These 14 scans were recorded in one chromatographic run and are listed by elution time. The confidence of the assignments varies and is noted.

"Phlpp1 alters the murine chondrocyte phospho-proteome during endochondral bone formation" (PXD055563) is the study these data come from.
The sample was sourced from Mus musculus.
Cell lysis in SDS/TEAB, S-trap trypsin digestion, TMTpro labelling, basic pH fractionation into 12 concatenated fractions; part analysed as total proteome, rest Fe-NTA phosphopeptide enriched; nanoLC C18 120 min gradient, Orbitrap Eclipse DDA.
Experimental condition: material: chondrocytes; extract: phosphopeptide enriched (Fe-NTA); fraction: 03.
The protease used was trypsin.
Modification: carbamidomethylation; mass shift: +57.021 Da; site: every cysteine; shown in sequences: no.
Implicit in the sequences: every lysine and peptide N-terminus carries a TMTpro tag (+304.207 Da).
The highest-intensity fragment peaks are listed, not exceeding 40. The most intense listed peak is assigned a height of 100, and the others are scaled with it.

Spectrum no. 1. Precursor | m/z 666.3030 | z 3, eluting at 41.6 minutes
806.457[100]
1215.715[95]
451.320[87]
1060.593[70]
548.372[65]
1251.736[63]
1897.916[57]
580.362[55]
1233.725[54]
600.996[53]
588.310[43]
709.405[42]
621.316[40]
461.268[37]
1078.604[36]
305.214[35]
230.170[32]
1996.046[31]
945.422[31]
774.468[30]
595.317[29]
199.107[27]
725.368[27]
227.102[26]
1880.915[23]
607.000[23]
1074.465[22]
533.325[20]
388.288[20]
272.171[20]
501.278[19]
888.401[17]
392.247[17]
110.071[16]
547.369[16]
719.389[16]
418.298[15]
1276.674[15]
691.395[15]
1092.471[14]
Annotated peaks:
305.214	whole tag
392.247	b1
451.320	y1
580.362	y2
621.316	b3
691.395	y3-H2O
709.405	y3
806.457	y4
1092.471	b8-H3PO4
Putative peptide: SNDS(ph)TDGEPEEK selected as M+1
How sure: 45%
Close rivals: SNDST(ph)DGEPEEK selected as M+1, probability 30%
Positional isomers that this scan does not fully resolve.

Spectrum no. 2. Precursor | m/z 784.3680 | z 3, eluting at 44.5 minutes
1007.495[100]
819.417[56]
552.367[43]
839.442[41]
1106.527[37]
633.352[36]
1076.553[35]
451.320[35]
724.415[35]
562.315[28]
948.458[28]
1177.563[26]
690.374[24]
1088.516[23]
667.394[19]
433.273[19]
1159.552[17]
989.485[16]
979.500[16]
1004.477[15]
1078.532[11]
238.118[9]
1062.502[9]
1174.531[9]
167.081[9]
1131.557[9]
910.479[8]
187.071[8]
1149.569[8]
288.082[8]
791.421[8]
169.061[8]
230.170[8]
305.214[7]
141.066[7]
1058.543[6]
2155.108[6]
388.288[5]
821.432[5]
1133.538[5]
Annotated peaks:
169.061	int. GE-H2O
187.071	int. GE
288.082	int. N(deam)GD
305.214	whole tag
433.273	b1
451.320	y1
552.367	y2
562.315	b2
633.352	b3
667.394	y3
690.374	b4
724.415	y4
791.421	a5
819.417	b5
821.432	y5-H2O
839.442	y5
910.479	y6
948.458	b6
979.500	y7-H3PO4
1076.553	y8-H3PO4
1078.532	a8
1088.516	b8-H2O
1106.527	b8
1149.569	a9
1159.552	b9-H2O
1174.531	y8
1177.563	b9
Putative peptide: QEAGEEGTAPS(ph)AN(deam)GDTK
How sure: 90%

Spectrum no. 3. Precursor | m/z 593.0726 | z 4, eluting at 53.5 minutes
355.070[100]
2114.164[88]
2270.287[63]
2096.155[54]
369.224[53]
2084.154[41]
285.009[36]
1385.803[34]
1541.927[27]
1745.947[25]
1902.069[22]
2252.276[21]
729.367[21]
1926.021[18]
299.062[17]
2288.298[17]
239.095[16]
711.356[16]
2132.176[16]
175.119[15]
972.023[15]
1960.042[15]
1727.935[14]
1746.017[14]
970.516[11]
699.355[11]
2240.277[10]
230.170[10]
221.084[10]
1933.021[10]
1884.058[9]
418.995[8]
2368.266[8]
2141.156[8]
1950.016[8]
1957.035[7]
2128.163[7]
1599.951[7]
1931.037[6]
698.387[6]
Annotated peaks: nothing assigned
Putative peptide: not identified

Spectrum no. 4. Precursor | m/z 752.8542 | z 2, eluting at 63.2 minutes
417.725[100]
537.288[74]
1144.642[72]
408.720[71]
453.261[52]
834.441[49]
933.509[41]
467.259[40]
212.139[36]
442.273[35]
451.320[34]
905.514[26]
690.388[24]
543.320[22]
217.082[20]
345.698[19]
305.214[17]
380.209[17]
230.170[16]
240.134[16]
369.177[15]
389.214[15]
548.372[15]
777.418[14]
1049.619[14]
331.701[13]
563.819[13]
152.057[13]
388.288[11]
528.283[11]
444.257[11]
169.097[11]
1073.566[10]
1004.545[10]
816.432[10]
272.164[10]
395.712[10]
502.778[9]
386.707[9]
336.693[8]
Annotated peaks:
217.082	y2-H2O
305.214	whole tag
408.720	b5-H2O^2
417.725	b5^2
442.273	b1
467.259	b6^2
502.778	b7^2
537.288	b8-H3PO4^2
543.320	b2
690.388	b3
777.418	b4
816.432	b5-H2O
834.441	b5
905.514	a6
933.509	b6
1004.545	b7
1073.566	b8-H3PO4
Putative peptide: HTFSGVAS(ph)VES
How sure: 98%

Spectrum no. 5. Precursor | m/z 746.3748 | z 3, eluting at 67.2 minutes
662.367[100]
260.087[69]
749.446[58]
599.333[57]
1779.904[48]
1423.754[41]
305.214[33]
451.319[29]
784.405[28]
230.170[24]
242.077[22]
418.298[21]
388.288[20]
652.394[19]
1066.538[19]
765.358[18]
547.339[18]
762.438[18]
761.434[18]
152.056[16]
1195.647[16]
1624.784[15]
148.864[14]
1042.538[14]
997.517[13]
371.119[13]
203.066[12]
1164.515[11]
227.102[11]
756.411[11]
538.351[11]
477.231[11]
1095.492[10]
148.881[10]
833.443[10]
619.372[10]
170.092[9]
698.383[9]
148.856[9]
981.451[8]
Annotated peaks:
305.214	whole tag
451.319	y1
538.351	y2
652.394	y4
749.446	y5
784.405	b4-H3PO4
981.451	b5
997.517	b6-H3PO4
1095.492	b6
1164.515	b7-H2O
Putative peptide: SHS(ph)WVNSAYAPGGSK selected as M+1
How sure: 85%
Close rivals: S(ph)HSWVNSAYAPGGSK selected as M+1, probability 10%
Positional isomers that this scan does not fully resolve.

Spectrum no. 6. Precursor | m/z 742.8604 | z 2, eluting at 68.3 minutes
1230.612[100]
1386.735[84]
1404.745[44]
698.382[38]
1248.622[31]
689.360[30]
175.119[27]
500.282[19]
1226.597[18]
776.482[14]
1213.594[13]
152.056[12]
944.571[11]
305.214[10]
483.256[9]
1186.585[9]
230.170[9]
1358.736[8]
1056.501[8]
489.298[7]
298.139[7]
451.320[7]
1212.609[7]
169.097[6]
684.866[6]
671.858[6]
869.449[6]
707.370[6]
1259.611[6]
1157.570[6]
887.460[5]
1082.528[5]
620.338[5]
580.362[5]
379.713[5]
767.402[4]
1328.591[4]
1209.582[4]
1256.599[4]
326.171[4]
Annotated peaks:
175.119	y1
305.214	whole tag
326.171	int. PLD
483.256	y4-NH3
489.298	b2
500.282	y4
620.338	b3
689.360	b4-H3PO4
698.382	y6
767.402	y7-H3PO4
887.460	b6-H3PO4
Putative peptide: PSMS(ph)PTPLDR
How sure: 95%

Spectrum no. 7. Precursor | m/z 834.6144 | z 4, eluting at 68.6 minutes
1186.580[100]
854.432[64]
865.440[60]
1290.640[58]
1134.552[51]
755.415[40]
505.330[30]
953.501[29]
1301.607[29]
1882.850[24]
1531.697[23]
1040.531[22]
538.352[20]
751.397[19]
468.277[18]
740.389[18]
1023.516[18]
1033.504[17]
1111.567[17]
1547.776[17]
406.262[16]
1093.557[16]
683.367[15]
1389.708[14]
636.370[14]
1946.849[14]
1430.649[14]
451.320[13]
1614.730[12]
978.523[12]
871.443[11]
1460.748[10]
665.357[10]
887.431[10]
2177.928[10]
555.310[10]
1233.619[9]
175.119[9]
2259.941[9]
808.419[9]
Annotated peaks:
175.119	y1
406.262	b1
505.330	b2
636.370	b3
751.397	b4
808.419	b5
865.440	b6
887.431	y7
978.523	b7
1186.580	y10
1301.607	y11
1430.649	y12
1531.697	y13
1614.730	y14-CH4SO
1882.850	y17-CH4SO
1946.849	y17
2259.941	y20-H3PO4
Putative peptide: TVMDGGLES(ph)DGPNM(ox)TEN(deam)GLEDESRPQR
How sure: 90%

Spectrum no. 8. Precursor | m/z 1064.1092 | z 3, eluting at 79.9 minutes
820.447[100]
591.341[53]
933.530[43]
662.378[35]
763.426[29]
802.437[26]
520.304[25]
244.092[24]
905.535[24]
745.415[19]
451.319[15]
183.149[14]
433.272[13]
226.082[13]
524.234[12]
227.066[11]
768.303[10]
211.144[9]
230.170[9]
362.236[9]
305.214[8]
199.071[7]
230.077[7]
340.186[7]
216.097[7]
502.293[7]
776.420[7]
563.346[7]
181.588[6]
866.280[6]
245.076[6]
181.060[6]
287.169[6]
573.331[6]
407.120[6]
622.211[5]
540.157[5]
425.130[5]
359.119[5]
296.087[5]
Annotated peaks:
183.149	int. IP-CO
211.144	int. IP
230.077	int. ND
244.092	y2-H2O
245.076	y2-NH3
305.214	whole tag
340.186	int. PLE
359.119	y3-NH3
362.236	b1
433.272	b2
502.293	b3-H2O
520.304	b3
563.346	a4
573.331	b4-H2O
591.341	b4
662.378	b5
745.415	b6-H2O
763.426	b6
802.437	b7-H2O
820.447	b7
905.535	a8
933.530	b8
Putative peptide: GASAATGIPLESDEDS(ph)NDNDNDLENEN
How sure: 50%
Close rivals: GASAATGIPLES(ph)DEDSNDNDNDLENEN, probability 40%
Positional isomers that this scan does not fully resolve.

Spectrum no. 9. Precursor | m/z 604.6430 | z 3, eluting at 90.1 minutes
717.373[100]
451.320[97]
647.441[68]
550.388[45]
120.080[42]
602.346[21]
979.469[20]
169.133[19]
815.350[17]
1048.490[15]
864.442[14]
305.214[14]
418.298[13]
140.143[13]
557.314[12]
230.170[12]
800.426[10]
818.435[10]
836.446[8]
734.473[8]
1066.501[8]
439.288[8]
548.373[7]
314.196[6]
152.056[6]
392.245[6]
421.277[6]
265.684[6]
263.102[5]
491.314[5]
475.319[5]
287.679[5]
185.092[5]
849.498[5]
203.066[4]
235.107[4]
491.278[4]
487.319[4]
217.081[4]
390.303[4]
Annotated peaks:
120.080	immonium F
185.092	int. SP
203.066	int. DS
235.107	int. DF-CO
263.102	int. DF
305.214	whole tag
390.303	a1
418.298	b1
451.320	y1
487.319	b2-H3PO4
550.388	y2
602.346	b3-H3PO4
647.441	y3
717.373	b4-H3PO4
734.473	y4
815.350	b4
849.498	y5
864.442	b5-H3PO4
979.469	b6-H3PO4
1066.501	b7-H3PO4
Putative peptide: LS(ph)DDFDSPVK selected as M+1
How sure: 99%

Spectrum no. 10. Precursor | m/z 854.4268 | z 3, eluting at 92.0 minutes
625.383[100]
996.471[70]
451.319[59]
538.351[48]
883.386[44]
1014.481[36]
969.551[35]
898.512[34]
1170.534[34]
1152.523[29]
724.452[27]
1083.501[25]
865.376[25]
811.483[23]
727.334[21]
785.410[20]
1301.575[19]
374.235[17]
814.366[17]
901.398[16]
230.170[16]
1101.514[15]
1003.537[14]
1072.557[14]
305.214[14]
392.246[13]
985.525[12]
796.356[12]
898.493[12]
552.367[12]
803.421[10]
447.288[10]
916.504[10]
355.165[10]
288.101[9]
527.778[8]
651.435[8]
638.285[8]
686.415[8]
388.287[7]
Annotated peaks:
305.214	whole tag
392.246	b1
451.319	y1
538.351	y2
625.383	y3
638.285	b3-H2O
724.452	y4
727.334	b4
796.356	b5-H2O
803.421	b6-H3PO4
811.483	y5
814.366	b5
883.386	b6-H2O
898.512	y6
901.398	b6
916.504	b7-H3PO4
969.551	y7
996.471	b7-H2O
1003.537	b8-H3PO4
1014.481	b7
1083.501	b8-H2O
1101.514	b8
1170.534	b9-H2O
1301.575	b10-H2O
Putative peptide: SPS(ph)ASSLSSMSSVASSVSSK
How sure: 55%
Close rivals: S(ph)PSASSLSSMSSVASSVSSK, probability 45%
Positional isomers that this scan does not fully resolve.

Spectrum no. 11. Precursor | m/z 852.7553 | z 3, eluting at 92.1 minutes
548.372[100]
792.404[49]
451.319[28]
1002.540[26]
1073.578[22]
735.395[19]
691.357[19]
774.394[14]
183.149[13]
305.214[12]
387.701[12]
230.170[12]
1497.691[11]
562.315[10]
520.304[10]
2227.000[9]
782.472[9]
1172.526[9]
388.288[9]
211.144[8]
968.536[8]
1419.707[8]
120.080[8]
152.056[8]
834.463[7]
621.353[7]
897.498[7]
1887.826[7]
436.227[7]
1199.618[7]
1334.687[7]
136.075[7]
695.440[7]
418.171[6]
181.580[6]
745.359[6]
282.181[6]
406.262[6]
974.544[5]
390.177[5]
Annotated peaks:
120.080	immonium F
136.075	immonium Y
183.149	int. PL-CO
211.144	int. PL
282.181	int. PLA
305.214	whole tag
451.319	y1
548.372	y2
562.315	b3
691.357	b4
695.440	y3
774.394	b5-H2O
782.472	y4
792.404	b5
897.498	y5
968.536	y6
974.544	a7
1002.540	b7
1073.578	b8
1199.618	b10-H3PO4
1419.707	b12-H3PO4
Putative peptide: GAEETPLAGS(ph)YGAADSFPK
How sure: 95%

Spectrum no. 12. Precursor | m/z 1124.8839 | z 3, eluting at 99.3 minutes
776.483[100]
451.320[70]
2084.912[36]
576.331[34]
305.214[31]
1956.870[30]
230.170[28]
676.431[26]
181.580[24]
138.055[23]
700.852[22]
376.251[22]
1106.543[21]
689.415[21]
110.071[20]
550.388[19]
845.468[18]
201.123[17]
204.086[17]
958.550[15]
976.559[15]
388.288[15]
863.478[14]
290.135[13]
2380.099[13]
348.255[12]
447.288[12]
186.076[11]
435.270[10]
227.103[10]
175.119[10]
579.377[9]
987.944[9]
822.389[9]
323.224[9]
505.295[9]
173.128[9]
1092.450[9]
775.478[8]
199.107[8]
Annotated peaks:
110.071	immonium H
173.128	int. LS-CO
199.107	int. PE-CO
201.123	int. LS
227.103	int. PE
305.214	whole tag
348.255	a1
376.251	b1
451.320	y1
505.295	b2
550.388	y2
576.331	b3
689.415	b4
700.852	b11^2
776.483	y4
822.389	b13^2
845.468	b6-H2O
863.478	b6
958.550	b7-H2O
976.559	b7
1092.450	b17^2
1956.870	b16-H3PO4
Putative peptide: AEALSSLHGDDQDS(ph)EDEVLTVPEVK selected as M+1
How sure: 50%
Close rivals: AEALSSLHGDDQDSEDEVLT(ph)VPEVK selected as M+1, probability 45%
Positional isomers that this scan does not fully resolve.

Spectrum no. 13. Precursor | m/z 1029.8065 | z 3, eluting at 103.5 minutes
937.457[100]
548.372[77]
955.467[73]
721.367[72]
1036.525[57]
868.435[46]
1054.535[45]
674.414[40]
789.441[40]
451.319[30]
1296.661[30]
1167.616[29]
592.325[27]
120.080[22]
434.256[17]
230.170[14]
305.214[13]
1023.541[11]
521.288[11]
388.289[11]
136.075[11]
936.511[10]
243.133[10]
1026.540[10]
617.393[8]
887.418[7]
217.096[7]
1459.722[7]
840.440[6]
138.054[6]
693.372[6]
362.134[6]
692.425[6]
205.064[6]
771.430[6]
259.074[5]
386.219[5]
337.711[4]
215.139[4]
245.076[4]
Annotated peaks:
120.080	immonium F
136.075	immonium Y
205.064	int. M(ox)G
215.139	int. LE-CO
243.133	int. LE
305.214	whole tag
337.711	y4-H2O^2
434.256	b1
451.319	y1
521.288	b2
548.372	y2
592.325	b3
617.393	y3-H2O
674.414	y4-H2O
692.425	y4
693.372	a4
721.367	b4
789.441	y5-H2O
840.440	a5
868.435	b5
936.511	y6-H2O
937.457	b6-H2O
955.467	b6
1023.541	y7-H2O
1026.540	a7
1036.525	b7-H2O
1054.535	b7
1167.616	b8
1296.661	b9
1459.722	b10
Putative peptide: ESAEFSVLEYSEM(ox)GS(ph)SFN(deam)GSPK
How sure: 65%
Close rivals: ESAEFSVLEYSEM(ox)GSSFNGS(ph)PK selected as M+1, probability 20%

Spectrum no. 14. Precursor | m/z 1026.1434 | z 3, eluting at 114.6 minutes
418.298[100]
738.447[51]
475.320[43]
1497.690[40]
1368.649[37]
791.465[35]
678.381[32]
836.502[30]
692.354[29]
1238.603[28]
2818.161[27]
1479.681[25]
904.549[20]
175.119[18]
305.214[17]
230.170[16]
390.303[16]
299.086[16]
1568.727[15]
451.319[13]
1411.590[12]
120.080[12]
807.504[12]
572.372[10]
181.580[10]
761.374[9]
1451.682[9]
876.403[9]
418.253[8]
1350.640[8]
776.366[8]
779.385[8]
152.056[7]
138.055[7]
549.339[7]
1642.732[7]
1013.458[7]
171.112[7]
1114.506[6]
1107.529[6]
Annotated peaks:
120.080	immonium F
175.119	y1
305.214	whole tag
390.303	a1
418.298	b1
549.339	b2
678.381	b3
692.354	y5
761.374	y6-H3PO4
791.465	b4
876.403	y7-H3PO4
904.549	b5
1013.458	y8-H3PO4
1114.506	y9-H3PO4
1642.732	y14-H3PO4
Putative peptide: LMELLNETSPSSQETHDS(ph)PFCLR selected as M+1
How sure: 95%